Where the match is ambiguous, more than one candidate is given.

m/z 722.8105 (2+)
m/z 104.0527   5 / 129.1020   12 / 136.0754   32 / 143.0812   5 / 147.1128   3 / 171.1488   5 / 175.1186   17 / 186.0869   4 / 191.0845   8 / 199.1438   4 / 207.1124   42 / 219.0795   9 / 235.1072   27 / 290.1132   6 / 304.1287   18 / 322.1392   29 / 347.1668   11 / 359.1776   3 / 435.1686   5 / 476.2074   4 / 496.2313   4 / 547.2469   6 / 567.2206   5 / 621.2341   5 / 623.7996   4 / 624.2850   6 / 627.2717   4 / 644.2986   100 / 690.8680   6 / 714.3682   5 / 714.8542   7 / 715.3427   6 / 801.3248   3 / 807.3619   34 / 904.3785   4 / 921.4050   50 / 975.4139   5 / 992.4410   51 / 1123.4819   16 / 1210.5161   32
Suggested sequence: AYSMANYPAEGDR
Est. probability: 99%
Chemical formula: C61H89N17O22S
Explained intensity: 87%
Bonds covered: 10 of 12
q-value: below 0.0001
Precursor neutral mass: 1443.606 Da
Order not shown by the fragments: A1-Y2, G11-D12
Matched peaks: {"y6": 644.2986, "y9": 992.4410, "y8": 921.4050, "a2": 207.1124, "y7": 807.3619, "y11": 1210.5161, "immonium Y": 136.0754, "b3": 322.1392, "b2": 235.1072, "b3-18": 304.1287, "y1": 175.1186, "y10": 1123.4819, "y3": 347.1668, "internal-SM": 219.0795, "internal-SM-28": 191.0845, "y5": 547.2469, "immonium M": 104.0527, "b4-18": 435.1686, "b6-17": 621.2341, "y9-17": 975.4139, "y8-17": 904.3785, "y6-17": 627.2717, "y4": 476.2074, "internal-AN": 186.0869, "b7": 801.3248}

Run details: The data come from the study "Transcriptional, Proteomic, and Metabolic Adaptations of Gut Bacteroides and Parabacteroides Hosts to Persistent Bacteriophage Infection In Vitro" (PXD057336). The proteins were cleaved with trypsin. The fragmentation method was HCD, and the measurements were made on Orbitrap Exploris 480.